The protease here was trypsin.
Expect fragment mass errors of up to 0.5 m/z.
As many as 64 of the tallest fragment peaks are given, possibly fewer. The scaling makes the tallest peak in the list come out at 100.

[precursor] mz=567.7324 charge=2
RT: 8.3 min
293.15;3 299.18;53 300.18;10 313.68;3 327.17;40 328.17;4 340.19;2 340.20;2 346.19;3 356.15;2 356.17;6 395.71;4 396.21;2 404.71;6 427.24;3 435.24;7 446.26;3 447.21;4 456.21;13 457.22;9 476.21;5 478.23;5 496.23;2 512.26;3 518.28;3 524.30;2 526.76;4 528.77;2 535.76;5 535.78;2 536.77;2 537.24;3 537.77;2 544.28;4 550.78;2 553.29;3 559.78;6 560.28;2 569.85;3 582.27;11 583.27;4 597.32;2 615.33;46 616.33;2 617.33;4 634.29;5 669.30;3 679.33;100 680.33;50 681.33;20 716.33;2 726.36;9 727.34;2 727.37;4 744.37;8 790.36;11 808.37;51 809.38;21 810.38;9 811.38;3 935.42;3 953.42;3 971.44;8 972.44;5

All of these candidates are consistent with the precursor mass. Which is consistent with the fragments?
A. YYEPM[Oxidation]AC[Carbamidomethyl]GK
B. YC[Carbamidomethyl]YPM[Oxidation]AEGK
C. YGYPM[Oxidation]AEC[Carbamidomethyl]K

Choice A (YYEPM[Oxidation]AC[Carbamidomethyl]GK). Matching b and y ions: 10 for A, 4 for B and 3 for C.

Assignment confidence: high
Identified fragments: y6 (679.33), a2 (299.18), y7 (808.37), y6 M+1 (680.33), b2 (327.17), y7 M+1 (809.38), b3 (456.21), y7-H2O (790.36), y5 (582.27), y8 (971.44), y4 (435.24), y8 M+1 (972.44), y5 M+1 (583.27), y8-H2O (953.42), b4 (553.29), y3-H2O (346.19)